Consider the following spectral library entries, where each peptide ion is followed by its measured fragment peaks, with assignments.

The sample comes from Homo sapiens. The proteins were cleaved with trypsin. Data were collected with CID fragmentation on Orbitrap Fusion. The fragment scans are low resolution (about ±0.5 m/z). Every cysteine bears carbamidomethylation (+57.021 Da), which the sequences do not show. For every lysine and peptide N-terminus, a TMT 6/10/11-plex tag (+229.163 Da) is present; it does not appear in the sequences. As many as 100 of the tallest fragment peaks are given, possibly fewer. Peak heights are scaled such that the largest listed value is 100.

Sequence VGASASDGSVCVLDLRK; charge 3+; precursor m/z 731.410
230.2 11
253.2 2
288.2 4
301.2 4 a1
323.4 62 y3++
329.3 8 b1
376.2 12 y1
377.3 3 y1 M+1
380.8 2 y4++
386.2 5
429.1 4
457.3 8 b3
463.4 2
472.3 2
487.1 4
488.2 3
489.2 2
515.2 4
516.3 3
521.7 2
544.2 4
566.9 4
588.4 2
615.3 7 b5
616.3 3 b5 M+1
628.4 3
632.0 2
643.2 2
645.6 15 y3
646.7 4 y3 M+1
659.8 2
660.4 2
672.2 7
679.4 2
684.1 2
687.5 2
688.7 100 y10++
690.5 2
691.2 2
696.0 2
699.2 2
701.3 14
702.6 4
703.5 2
707.2 2
710.1 2
715.5 3
717.1 3 b13++
718.0 2
719.5 3
720.5 3
721.7 5
725.7 12 prec-H2O+++
743.5 6 y4-NH3
746.0 5 y11++
760.4 3 y4
761.5 2 y4 M+1
789.3 3
790.0 5
817.4 37 b7
818.4 14 b7 M+1
819.3 2
824.8 4
825.6 5
856.5 5
857.4 2
868.8 15 y14++
873.4 3
874.4 5 b8
903.9 3 y15++
904.6 5
909.3 7
910.3 2
917.8 4
918.4 7
919.2 2
923.7 3
932.9 54 y16++
943.4 4
944.4 2
961.6 5 b9
972.6 3 y6
982.3 13
983.2 4
1000.8 3
1009.0 6
1010.0 8
1017.9 43
1019.0 59
1060.6 5 b10
1132.7 2 y7
1133.7 2
1218.6 2
1220.6 4 b11
1221.6 2 b11 M+1
1319.8 2 b12
1375.8 2 y10
1547.8 19 b14
1548.8 18 b14 M+1
1549.8 5
Probability: 99%

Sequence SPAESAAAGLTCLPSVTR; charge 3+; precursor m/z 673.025
271.1 3
276.1 12 y2
375.2 2 y3
376.2 12
377.6 9
386.7 9 b6++
392.1 2
413.2 4
418.2 3
419.1 2
421.5 3
422.4 23 b7++
427.2 2
457.8 20 b8++
462.3 5 y4
463.2 7
467.4 2
471.9 2
484.7 2
486.4 57 b9++
515.0 5
520.3 18
521.3 8
524.3 3
533.1 3
534.3 2
541.3 2 y5-H2O
542.9 66 b10++
552.3 7 y10++
559.3 100 y5
560.3 10 y5 M+1
561.0 4
571.4 3
579.0 5
584.6 26 b11-H2O++
592.6 2
593.4 95 b11++
595.0 3
607.9 2
614.6 5
618.9 33
623.5 3 y12++
628.0 4
641.7 2
644.0 2
645.3 3
652.2 3
655.1 22
658.1 8
658.9 2
661.2 8
662.2 11
664.0 51
665.1 2
667.0 33 prec-H2O+++
683.2 15 b5-H2O
684.5 94
686.2 2
701.5 2 b5
721.0 8 b13-H2O++
730.0 73 b13++
731.5 2
772.4 3 b6
774.3 2
778.6 7 b14++
812.3 3
813.4 3
821.7 2
825.3 15 b7-H2O
826.3 9 b7-H2O M+1
832.6 55 y7
843.5 3 b7
848.5 2
857.9 2
862.3 18 b16-H2O++
863.0 12
871.6 9 b16++
882.2 3
883.4 5
900.3 2
913.3 2
914.5 9 b8
915.3 3 b8 M+1
922.2 14 b17++
923.5 3
927.6 7
928.5 5
933.4 26 y8
934.5 8 y8 M+1
969.4 5
970.4 9
971.4 9 b9
972.5 2 b9 M+1
1046.6 5 y9
1084.5 9 b10
1085.6 7
1086.6 3
1103.6 8 y10
1104.6 4 y10 M+1
1458.8 2 b13
Probability: 99%

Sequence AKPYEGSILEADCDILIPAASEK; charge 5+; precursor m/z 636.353
240.1 4
296.6 2
342.2 3
376.3 28 y1
377.4 5 y1 M+1
392.1 3
407.4 13
416.4 84 y6++
417.6 3
429.6 9
435.7 5
455.3 2
456.3 3
463.9 6
473.3 51
476.6 4
505.3 12 y2
506.3 4 y2 M+1
514.9 3
516.5 37
517.5 3
520.3 4
521.0 5
524.3 3
529.2 5
530.0 11
538.8 4
540.2 33
544.9 3
559.6 3
574.2 2
577.1 3
578.6 8
582.0 4
585.8 3
586.4 3
587.8 18
592.3 21 y3
593.4 5 y3 M+1
596.6 12 b7++
612.2 4
615.4 3
617.3 2
619.7 2
625.8 3
643.2 2
644.1 4
647.6 17
653.2 54 b8++
663.4 8 y4
664.6 6
669.5 9
670.4 9
692.7 3
697.3 7
698.7 8
701.7 23
708.0 65
709.8 45 b9++
723.4 6 y11++
724.1 6
730.4 9
734.4 3 y5
739.7 7
745.8 100
766.6 3
772.1 4
773.3 4
774.1 42 b10++
775.1 7
777.5 6
780.8 7
781.6 9
782.5 3
783.5 99
801.3 4
807.7 4
809.8 20 b11++
813.4 4 y6-H2O
814.4 3
816.9 16 y13++
830.8 2
831.6 30 y6
832.5 10 y6 M+1
833.6 4
839.6 3
863.4 7
867.4 14 b12++
872.6 3
881.3 10 y14++
930.4 4
931.4 2
937.9 3
995.7 3
1004.4 10 b14++
1005.3 25
1061.5 13 b15++
1118.1 20
1174.5 8
1175.4 4
Probability: 99%

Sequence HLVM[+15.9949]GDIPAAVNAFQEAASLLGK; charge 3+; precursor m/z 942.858
376.3 6 y1
377.2 1 y1 M+1
415.3 1
432.3 1
433.3 37 y2
434.3 4 y2 M+1
546.4 24 y3
547.4 4 y3 M+1
625.8 1
638.3 2
659.6 9 y4
660.7 1 y4 M+1
676.0 1
728.6 2
732.2 1
746.5 13 y5
747.7 3 y5 M+1
768.1 6 b13++
800.6 1
814.3 1
817.5 5 y6
818.6 3 y6 M+1
841.8 2
888.5 4 y7
889.5 1 y7 M+1
898.4 2
899.4 1
905.4 4 b15++
906.1 4
908.8 4 y16++
914.3 1
915.8 2
927.7 1
931.2 2
970.3 12 b16++
973.5 2
997.7 1
999.8 2
1005.5 8 b17++
1006.2 9
1007.2 1
1011.5 6 b7
1012.1 1
1012.8 3
1017.6 2 y8
1018.6 2
1041.0 19 b18++
1041.7 25
1043.4 2
1044.1 1
1071.8 1
1075.8 8 b19-H2O++
1076.9 1
1084.9 23 b19++
1095.6 1
1127.3 2
1132.6 70 b20-H2O++ or b20-NH3++
1134.0 2
1134.8 1
1141.5 33 b20++
1142.5 3
1143.4 1
1145.7 2
1146.7 1
1166.3 2
1168.7 1
1177.5 2
1184.3 3
1188.7 1
1189.3 2
1197.7 69 b21++
1198.4 100
1200.3 3
1217.6 1
1226.6 44 b22++
1228.2 1
1234.7 2
1235.4 3
1250.9 1
1292.9 2
1293.8 1
1349.8 2
1478.9 1
Probability: 99%

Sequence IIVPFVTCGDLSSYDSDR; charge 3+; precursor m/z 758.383
290.1 3 y2
326.9 2
333.0 6
343.2 3 b1
377.1 6 y3
378.2 2 y3 M+1
434.2 17
435.9 2
449.9 15 b6++
456.3 9 b2
491.9 37
493.1 7
500.5 15 b7++
525.8 3
533.2 3
547.2 6
548.4 3
554.6 4
555.4 50 b3
556.4 14 b3 M+1
557.5 2
563.4 7
569.5 2
571.5 14
580.5 4
609.1 2
629.1 2
634.2 3
637.9 11 y11++
655.2 25 y5
656.3 7 y5 M+1
657.6 5
666.6 33 b10++
679.4 4
688.5 22 y12++
709.2 4
714.6 3
723.3 100 b11++
725.5 2
728.5 2
738.1 6
740.5 6
742.3 62 y6
743.6 22
746.8 40
748.2 3
749.1 2
766.2 6
766.9 16
777.3 15
778.3 6
791.8 2
793.1 12
794.6 2
799.5 17 b5
801.1 32 b13-H2O++
810.1 3
811.3 8 y14++ or y7-H2O
812.4 2
829.3 69 y7
830.4 32 y7 M+1
831.9 3
874.1 2
876.5 2
882.4 15 b14-H2O++
883.0 22
884.0 2
890.4 8
891.3 6
892.1 5
898.6 46 b6
899.8 28
942.5 12 y8
943.5 5 y8 M+1
949.4 5
977.5 6
978.5 2
981.6 2 b7-H2O
989.4 2
993.0 15
999.6 17 b7
1000.6 9 b7 M+1
1041.5 2
1046.3 2
1049.9 2
1057.6 5 y9
1058.5 3 y9 M+1
1096.5 3 y10-H2O
1114.6 14 y10
1115.6 7 y10 M+1
1159.8 3 b8
1256.5 2
1274.5 4 y11
1275.6 2 y11 M+1
1331.8 7 b10
1332.7 4 b10 M+1
1333.7 2
1342.7 2
1375.7 4 y12
1376.5 2 y12 M+1
Probability: 99%

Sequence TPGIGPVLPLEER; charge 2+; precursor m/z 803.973
230.3 6
287.2 6 y2-NH3
303.2 8 a1
304.1 16 y2
331.3 28 b1
332.3 5
342.6 2
475.3 7
485.3 8 b3
501.5 3
570.3 10 a4
571.4 4
591.2 3
598.3 15 b4
599.4 9
627.1 4
629.9 2
634.4 3
639.3 16 y12++
643.5 10 y5
644.5 4 y5 M+1
655.3 4 b5
656.2 4
710.5 3
716.1 3
718.4 3
726.4 3
728.4 4
732.4 2
733.2 3
737.6 4
751.6 3
755.5 4
756.3 4
757.1 5
761.5 5
763.7 5
766.0 3
772.0 9
773.2 9
776.5 5
778.1 3
779.9 3
782.6 43
786.4 4
787.3 3
788.9 5
790.8 3
792.3 8
795.4 31 prec-H2O++
796.4 7
820.2 3
822.7 3
830.4 3
836.9 5
839.7 3
852.3 9
867.3 5
872.3 4
892.4 3
905.9 3
925.9 3
936.5 3
947.3 3
952.5 7 y8
953.3 14
954.9 3
964.6 13 b8
965.5 14
981.9 3
983.4 4
992.9 2
1006.1 2
1009.6 21 y9
1010.8 26
1013.9 7
1020.5 3
1061.7 3 b9
1122.2 2
1123.8 3
1127.4 2
1133.6 6
1174.7 2 b10
1176.1 3
1179.6 3 y11
1180.7 3
1233.6 3
1276.7 36 y12
1277.7 100
1278.5 15
1279.4 5
1303.9 7 b11
1304.9 20
1378.9 11
1414.7 7
1433.7 8
1449.8 12
1450.8 4
1451.7 4
1452.8 3
Probability: 99%